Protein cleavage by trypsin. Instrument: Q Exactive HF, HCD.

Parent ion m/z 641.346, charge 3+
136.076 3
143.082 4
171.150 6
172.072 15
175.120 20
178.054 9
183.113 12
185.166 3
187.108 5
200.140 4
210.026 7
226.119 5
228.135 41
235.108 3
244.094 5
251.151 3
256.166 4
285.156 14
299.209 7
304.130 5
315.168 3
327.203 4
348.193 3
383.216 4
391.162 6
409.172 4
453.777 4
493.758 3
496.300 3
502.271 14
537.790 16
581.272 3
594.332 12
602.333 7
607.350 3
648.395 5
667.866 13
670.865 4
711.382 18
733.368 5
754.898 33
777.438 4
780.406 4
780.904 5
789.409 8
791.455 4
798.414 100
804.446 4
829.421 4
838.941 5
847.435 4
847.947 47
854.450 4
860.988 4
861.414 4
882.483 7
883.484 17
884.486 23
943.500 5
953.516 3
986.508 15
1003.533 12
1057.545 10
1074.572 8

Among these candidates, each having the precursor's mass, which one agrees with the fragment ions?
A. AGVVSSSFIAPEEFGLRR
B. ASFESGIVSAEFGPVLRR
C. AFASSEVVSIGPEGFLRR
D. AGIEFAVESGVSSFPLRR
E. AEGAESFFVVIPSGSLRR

A
Totals of matched b and y ions: 15 for A, 2 for B, 3 for C, 1 for D and 1 for E.

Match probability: 99%
Peak assignments:
* 175.12 = y1
* 187.11 = int(VS)
* 200.14 = a3
* 228.14 = b3
* 235.11 = int(SF)
* 256.17 = int(GVV)
* 299.21 = a4
* 327.20 = b4
* 348.19 = int(SFI)
* 409.17 = int(SSSF)
* 493.76 = y8-17^2+
* 502.27 = y8^2+
* 537.79 = y9^2+
* 594.33 = y10^2+
* 648.40 = y5
* 667.87 = y11^2+
* 711.38 = y12^2+
* 754.90 = y13^2+
* 777.44 = y6
* 789.41 = y14-18^2+
* 798.41 = y14^2+
* 838.94 = y15-18^2+
* 847.95 = y15^2+
* 986.51 = y8-17
* 1003.53 = y8
* 1057.55 = y9-17
* 1074.57 = y9